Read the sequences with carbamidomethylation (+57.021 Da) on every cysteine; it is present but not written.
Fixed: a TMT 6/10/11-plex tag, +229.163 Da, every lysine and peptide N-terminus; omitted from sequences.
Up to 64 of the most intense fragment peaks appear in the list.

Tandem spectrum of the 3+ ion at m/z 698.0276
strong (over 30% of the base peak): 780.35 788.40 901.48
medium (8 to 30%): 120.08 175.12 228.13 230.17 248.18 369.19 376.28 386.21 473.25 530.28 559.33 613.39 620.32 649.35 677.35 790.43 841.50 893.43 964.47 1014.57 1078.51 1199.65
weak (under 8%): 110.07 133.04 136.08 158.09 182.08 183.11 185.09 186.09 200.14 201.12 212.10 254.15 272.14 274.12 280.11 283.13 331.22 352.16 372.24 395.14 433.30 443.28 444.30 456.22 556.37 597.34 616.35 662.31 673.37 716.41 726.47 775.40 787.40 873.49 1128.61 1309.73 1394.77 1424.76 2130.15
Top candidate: TLDGGDIINALCFSPNR
Match probability: 99%
Could also be: nothing close
Calculated mass: 2091.0622 Da | Precursor mass error: -0.6 ppm | Bonds covered: 15 of 16 | Source protein: Small ribosomal subunit protein RACK1 (RACK1, P63244) | Protein positions: 229-245 | Protein's organism: Homo sapiens | Cleavage: one end was not made by the enzyme | Order not shown by the fragments: P15-N16
Peak labels: 788.40: b_6, 901.48: b_7, 780.35: y_6, 120.08: imm. F, 1078.51: y_9, 230.17: cleaved tag, 620.32: y_5, 175.12: y_1, 473.25: y_4, 369.19: y_3-NH3, 559.33: b_3, 893.43: y_7, 386.21: y_3, 228.13: IN internal, 1199.65: b_10, 964.47: y_8, 1014.57: b_8, 158.09: y_1-NH3, 186.09: NA internal, 331.22: b_1, 673.37: b_5, 185.09: SP internal, 444.30: b_2, 456.22: y_4-NH3, 133.04: imm. C(cam), 212.10: PN internal, 200.14: IN-CO internal, 272.14: y_2-NH3, 873.49: a_7, 1128.61: b_9, 274.12: LC internal, 395.14: CFS internal, 616.35: b_4

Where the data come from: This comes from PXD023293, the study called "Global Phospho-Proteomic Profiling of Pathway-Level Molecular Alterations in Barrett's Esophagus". Species of origin: Homo sapiens. Experimental condition: material: esophageal biopsy; multiplexed: Barrett's esophagus, paired adjacent normal and non-Barrett's control biopsies. The proteins had been digested by trypsin. Instrument: Q Exactive HF-X. Where isotope peaks gave a fragment's charge, it was converted to its singly charged m/z.